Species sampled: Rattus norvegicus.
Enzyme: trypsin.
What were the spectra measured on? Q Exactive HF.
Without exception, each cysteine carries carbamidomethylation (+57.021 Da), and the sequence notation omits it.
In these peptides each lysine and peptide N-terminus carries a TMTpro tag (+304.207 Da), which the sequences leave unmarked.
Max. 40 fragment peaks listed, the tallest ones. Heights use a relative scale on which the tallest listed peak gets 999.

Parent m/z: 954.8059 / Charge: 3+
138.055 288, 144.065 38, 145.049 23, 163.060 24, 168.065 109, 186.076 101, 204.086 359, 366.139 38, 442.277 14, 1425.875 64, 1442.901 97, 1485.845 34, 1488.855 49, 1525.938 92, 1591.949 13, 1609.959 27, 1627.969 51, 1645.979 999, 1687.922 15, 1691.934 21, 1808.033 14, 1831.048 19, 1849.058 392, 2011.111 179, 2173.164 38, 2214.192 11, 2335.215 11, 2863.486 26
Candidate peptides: unknown
Observed mass: 2861.396 Da